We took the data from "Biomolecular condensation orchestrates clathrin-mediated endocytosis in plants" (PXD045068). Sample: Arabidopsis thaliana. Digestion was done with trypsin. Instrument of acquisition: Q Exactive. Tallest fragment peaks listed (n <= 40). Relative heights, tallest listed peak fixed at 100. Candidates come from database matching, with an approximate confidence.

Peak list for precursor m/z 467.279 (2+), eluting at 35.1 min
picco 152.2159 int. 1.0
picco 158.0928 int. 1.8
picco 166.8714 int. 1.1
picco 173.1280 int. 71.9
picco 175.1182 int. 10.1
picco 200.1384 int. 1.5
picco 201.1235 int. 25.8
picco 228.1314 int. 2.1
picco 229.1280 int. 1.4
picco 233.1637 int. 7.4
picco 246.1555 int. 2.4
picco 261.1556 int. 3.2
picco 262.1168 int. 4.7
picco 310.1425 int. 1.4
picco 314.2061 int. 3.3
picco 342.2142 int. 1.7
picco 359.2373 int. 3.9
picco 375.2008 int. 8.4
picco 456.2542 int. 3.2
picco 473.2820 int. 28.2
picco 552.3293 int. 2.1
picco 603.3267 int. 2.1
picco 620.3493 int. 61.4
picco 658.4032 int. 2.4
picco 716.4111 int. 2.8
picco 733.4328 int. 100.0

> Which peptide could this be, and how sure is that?
SILFNLAR 99%

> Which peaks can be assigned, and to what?
158.09	y1-NH3
173.13	a2
175.12	y1
200.14	NL-CO internal
201.12	b2
228.13	NL internal
229.13	y2-NH3
246.16	y2
262.12	FN internal
314.21	b3
342.21	y3-NH3
359.24	y3
375.20	LFN internal
456.25	y4-NH3
473.28	y4
603.33	y5-NH3
620.35	y5
716.41	y6-NH3
733.43	y6

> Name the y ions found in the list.
y1, y2, y3, y4, y5 and y6.

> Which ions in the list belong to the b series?
b2 and b3.

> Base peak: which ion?
The m/z 733.4328 peak is y6, meaning the last 6 residues (LFNLAR), charge 1+.

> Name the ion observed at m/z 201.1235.
mz=201.1235; ion=b2; description=the first 2 residues (SI), charge 1+